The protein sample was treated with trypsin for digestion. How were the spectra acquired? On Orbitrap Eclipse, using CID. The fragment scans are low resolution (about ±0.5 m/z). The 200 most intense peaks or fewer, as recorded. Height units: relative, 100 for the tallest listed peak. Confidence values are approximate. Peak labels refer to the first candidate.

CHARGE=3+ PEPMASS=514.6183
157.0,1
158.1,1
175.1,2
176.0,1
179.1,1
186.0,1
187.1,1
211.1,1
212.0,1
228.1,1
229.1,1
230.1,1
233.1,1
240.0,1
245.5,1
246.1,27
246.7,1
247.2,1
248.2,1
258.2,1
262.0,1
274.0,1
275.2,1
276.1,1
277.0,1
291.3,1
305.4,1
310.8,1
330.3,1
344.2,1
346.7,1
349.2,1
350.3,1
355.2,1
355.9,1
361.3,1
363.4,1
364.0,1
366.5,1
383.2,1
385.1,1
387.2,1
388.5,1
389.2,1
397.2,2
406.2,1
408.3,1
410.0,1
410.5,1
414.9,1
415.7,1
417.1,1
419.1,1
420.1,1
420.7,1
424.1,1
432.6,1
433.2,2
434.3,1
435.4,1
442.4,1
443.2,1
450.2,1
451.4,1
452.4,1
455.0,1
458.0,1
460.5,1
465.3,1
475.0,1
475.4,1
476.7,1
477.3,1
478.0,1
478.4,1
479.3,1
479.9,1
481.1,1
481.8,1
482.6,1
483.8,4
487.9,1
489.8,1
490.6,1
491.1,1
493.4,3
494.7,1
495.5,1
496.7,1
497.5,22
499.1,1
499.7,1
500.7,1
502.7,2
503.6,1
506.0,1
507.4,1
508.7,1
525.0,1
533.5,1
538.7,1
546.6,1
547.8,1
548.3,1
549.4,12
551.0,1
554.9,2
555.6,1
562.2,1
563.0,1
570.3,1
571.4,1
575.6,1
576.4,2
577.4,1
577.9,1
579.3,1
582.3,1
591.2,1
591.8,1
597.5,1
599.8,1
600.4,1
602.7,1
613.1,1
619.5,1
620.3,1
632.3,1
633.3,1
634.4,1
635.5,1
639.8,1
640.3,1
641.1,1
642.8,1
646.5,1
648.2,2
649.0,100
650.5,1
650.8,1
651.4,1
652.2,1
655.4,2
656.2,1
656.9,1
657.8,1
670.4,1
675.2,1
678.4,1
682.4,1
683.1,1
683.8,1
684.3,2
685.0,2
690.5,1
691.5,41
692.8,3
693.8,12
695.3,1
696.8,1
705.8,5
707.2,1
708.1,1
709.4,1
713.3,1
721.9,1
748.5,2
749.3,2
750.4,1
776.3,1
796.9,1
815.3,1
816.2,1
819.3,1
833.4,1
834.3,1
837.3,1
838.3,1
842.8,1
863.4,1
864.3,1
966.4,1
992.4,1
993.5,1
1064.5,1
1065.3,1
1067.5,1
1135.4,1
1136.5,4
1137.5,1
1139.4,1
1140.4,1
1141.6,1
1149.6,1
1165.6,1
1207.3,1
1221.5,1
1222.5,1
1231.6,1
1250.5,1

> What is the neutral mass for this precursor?
Subtract 1.00728 from the m/z and multiply the result by 3: 1540.833 Da.

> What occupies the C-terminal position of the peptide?
Arginine [R].

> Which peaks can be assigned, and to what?
y(2) +AR (246.1), y(4)(2+) +K[+304.2071]D (397.2), y(6)(2+) +AE (497.5), b(2) +[+304.2071]-ED (549.4), b(6)(2+) (649.0), b(7)(2+) +A (684.3)

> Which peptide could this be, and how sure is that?
[+304.2071]-EDAEK[+304.2071]DAR, 0.95

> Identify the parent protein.
Guanine nucleotide-binding protein G(t) subunit alpha-1 (Gnat1, P20612), residues 21 to 28.

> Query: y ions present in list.
y2, y4 and y6.

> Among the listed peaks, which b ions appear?
b2, b6 and b7.